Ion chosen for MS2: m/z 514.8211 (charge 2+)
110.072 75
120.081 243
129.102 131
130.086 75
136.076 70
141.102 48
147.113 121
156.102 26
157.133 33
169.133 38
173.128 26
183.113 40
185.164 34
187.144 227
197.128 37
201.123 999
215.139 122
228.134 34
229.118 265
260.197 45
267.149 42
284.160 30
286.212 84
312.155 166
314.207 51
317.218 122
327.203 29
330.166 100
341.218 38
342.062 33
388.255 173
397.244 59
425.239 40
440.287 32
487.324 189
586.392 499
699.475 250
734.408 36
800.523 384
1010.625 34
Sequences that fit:
#1 DLTIVVAGLK (near certain, 99%)
Modifications: none; Molecular formula: C47H85N11O14; Matched intensity: 81%; Cleavages seen: 8 of 9; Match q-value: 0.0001; Taxon: Danio rerio
Annotation: 129.102 y1-H2O, 130.086 y1-NH3, 147.113 y1, 187.144 int(LT-CO), 197.128 int(LT-H2O), 201.123 a2, 215.139 int(LT), 228.134 int(VAG), 229.118 b2, 260.197 y2, 312.155 b3-H2O, 314.207 int(TIV), 317.218 y3, 327.203 int(VVAG), 330.166 b3, 341.218 int(VAGL), 388.255 y4, 425.239 b4-H2O, 487.324 y5, 586.392 y6, 699.475 y7, 800.523 y8

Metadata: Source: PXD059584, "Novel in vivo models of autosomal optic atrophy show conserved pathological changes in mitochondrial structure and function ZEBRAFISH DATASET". Origin (species): Danio rerio. Experimental condition: material: larval heads. Proteolysis was carried out with trypsin. Instrument: Q Exactive. The software merged each recognised isotope cluster into one peak at charge 1.